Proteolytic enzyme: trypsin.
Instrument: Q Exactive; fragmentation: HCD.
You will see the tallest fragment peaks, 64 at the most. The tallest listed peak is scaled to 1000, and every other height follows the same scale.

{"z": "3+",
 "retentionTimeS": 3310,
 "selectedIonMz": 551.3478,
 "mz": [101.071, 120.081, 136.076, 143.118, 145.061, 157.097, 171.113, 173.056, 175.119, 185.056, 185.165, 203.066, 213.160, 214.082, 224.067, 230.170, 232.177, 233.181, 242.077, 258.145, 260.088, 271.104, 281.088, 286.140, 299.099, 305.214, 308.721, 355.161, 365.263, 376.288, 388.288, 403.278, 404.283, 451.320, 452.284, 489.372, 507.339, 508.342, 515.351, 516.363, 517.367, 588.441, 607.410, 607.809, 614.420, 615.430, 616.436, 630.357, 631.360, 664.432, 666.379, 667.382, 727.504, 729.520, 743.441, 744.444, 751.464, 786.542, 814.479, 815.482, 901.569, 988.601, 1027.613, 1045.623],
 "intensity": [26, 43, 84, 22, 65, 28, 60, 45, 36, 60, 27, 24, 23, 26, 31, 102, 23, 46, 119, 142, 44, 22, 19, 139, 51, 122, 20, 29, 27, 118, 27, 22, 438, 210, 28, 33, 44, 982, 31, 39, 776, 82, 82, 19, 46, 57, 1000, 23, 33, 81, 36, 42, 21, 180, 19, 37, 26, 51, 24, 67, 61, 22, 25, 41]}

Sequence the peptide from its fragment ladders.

Precursor: m/z 551.3478; charge: 3+; neutral mass: 1651.022 Da.

Here is the y series, read from the C-terminus and starting from water plus a proton (19.018):
y1 451.320: +432.302 = K(+304.21)
y2 508.342: +57.022 = G
y3 607.410: +99.068 = V
y4 664.432: +57.022 = G
y5 751.464: +87.032 = S
Remaining mass between the last y ion and MH+: 900.56 = residues left unassigned

From the N-terminus, the b series, with one proton (1.007) as its origin:
b1 404.283: +403.276 = V with the terminal +304.21
b2 517.367: +113.084 = L/I
b3 616.436: +99.069 = V
b4 729.520: +113.084 = L/I
b5 786.542: +57.022 = G
b6 901.569: +115.027 = D
b7 988.601: +87.032 = S
b8 1045.623: +57.022 = G
From the final b ion to the whole peptide (MH+ minus water): 588.40 = tentatively K(+304.21) + R, order unknown

(+304.21)-VLVLGDSGVGK(+304.21), calculated mass 1651.017 Da, is the peptide that was matched. Note that the steps do not separate L from I.

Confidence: 95%
Fragment assignments: 451.32 [y1], 508.34 [y2], 607.41 [y3], 664.43 [y4], 751.46 [y5], 404.28 [b1], 517.37 [b2], 616.44 [b3], 729.52 [b4], 786.54 [b5], 901.57 [b6], 988.60 [b7], 1045.62 [b8], 1027.61 [b8-H2O], 376.29 [a1], 489.37 [a2], 588.44 [a3], 143.12 [internal LG-CO], 145.06 [internal SG], 157.10 [internal GV], 171.11 [internal LG], 173.06 [internal GD], 185.06 [internal DS-H2O], 185.17 [internal LV-CO], 203.07 [internal DS], 213.16 [internal LV], 242.08 [internal GDS-H2O], 260.09 [internal GDS], 286.14 [internal LGD], 305.21 [whole tag]